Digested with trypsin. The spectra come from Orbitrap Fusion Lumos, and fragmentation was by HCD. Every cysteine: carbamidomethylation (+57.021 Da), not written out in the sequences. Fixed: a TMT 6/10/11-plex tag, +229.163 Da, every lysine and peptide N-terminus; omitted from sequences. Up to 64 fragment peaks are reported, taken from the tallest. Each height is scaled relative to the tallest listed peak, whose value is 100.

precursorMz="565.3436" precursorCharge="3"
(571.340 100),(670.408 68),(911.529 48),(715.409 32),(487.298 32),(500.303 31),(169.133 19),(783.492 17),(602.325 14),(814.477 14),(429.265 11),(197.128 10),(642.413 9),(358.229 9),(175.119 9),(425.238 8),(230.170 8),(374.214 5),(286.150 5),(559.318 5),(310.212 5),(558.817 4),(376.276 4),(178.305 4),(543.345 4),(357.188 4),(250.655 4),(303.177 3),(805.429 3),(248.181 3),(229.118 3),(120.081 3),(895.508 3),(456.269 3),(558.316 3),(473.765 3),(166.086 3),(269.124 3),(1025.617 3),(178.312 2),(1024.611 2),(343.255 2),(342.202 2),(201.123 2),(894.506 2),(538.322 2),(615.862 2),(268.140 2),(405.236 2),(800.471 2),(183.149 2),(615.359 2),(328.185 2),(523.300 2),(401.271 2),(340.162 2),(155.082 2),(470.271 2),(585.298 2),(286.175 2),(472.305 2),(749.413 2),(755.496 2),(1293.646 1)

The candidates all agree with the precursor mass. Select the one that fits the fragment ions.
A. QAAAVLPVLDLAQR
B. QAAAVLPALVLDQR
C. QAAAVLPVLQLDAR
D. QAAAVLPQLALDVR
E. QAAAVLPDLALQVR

Selected: A, QAAAVLPVLDLAQR.

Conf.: 99%
Fragment annotation:
- y1, 175.119
- y2, 303.177
- y3, 374.214
- y4, 487.298
- y5, 602.325
- y6, 715.409
- y7, 814.477
- y8, 911.529
- y8++, 456.269
- y9, 1024.611
- b1, 358.229
- b2, 429.265
- b3, 500.303
- b4, 571.340
- b5, 670.408
- b6, 783.492
- y2-NH3, 286.150
- y3-NH3, 357.188
- y4-NH3, 470.271
- y5-NH3, 585.298
- y8-NH3, 894.506
- a2, 401.271
- a3, 472.305
- a4, 543.345
- a5, 642.413
- a6, 755.496
- internal-PV-CO, 169.133
- internal-PV, 197.128
- internal-LD-CO, 201.123
- internal-LD, 229.118
- internal-VLP, 310.212
- internal-VLD, 328.185
- internal-LDL, 342.202
- internal-PVLD, 425.238
- internal-PVLDL, 538.322
- intact tag, 230.170
- y9 M+1, 1025.617